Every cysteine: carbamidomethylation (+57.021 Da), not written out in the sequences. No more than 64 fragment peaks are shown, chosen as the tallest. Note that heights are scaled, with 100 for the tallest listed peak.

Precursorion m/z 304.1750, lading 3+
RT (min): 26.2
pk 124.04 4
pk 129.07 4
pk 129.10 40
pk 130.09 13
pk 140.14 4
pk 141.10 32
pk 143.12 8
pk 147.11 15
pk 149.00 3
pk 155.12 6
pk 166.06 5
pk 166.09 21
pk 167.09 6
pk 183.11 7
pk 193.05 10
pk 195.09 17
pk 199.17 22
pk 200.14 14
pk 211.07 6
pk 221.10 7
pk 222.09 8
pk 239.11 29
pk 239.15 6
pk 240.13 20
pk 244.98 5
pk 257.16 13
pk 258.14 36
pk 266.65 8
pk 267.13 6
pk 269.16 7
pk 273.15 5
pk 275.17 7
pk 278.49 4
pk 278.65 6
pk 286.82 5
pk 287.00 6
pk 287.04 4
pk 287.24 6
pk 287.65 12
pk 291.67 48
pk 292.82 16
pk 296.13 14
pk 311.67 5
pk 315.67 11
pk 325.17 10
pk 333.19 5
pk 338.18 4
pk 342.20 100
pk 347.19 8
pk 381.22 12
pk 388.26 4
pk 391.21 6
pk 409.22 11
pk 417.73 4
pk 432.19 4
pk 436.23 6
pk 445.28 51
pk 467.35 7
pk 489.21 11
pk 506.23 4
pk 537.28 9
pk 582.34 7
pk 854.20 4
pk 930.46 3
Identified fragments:
147.11  y1
275.17  y2
388.26  y3
445.28  y4
582.34  y5
291.67  y5++
342.20  y6++
129.10  y1-H2O
130.09  y1-NH3
257.16  y2-H2O
258.14  y2-NH3
333.19  y6-H2O++
506.23  b5-NH3
200.14  a2
296.13  THG internal
409.22  LTHG internal
436.23  HGIQ internal
ID: NLTHGIQK (prob. 99%)
Mods: none; Molecular formula: C39H67N13O12; Theoretical neutral mass: 909.5032 Da; Precursor error: -0.0 ppm; Share of listed intensity explained: 48%; Cleavages seen: 6 of 7; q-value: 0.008; Neutral mass: 909.503 Da

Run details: The sample under study is from Candida albicans. Sample conditions: strain: SC5314; material: biofilm-derived extracellular vesicles; medium: RPMI 1640 with HEPES; time: 48 h biofilm growth. Cleavage enzyme: trypsin. The experiment used Q Exactive HF as its mass spectrometer.